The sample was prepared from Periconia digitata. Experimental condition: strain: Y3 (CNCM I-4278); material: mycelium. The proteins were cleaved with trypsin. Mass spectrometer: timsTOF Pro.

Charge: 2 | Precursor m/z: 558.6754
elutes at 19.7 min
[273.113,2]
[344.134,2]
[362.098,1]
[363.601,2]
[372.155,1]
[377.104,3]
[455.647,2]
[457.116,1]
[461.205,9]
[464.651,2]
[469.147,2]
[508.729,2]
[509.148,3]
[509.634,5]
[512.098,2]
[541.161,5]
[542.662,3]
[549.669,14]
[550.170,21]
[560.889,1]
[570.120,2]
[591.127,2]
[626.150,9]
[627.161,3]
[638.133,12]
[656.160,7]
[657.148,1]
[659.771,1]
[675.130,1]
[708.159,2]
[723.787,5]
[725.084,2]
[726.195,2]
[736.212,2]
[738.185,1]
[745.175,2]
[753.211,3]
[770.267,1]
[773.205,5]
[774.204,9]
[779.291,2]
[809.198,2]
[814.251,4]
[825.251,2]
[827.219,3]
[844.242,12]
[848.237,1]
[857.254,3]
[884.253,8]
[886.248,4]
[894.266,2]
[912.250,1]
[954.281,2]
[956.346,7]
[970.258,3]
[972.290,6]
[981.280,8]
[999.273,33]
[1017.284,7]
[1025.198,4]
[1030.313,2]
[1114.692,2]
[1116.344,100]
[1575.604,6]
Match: SGQADGSPMDV, carrying an iron(III) ion in place of three protons (+52.911 Da) at an undetermined site
Assignment confidence: fairly confident, 90%
Protein: HMA domain-containing protein (PDIGIT_LOCUS11332, A0A9W4ULJ5); Residues: 69-79; Taxon: Periconia digitata; Precursor neutral mass: 1115.336 Da
Assignments:
461.205,y4
773.205,y7
844.242,y8
972.290,y9
512.098,b5
656.160,b7
753.211,b8
884.253,b9
999.273,b10
954.281,y9-H2O
638.133,b7-H2O
981.280,b10-H2O
549.669,prec-H2O++
550.170,prec-NH3++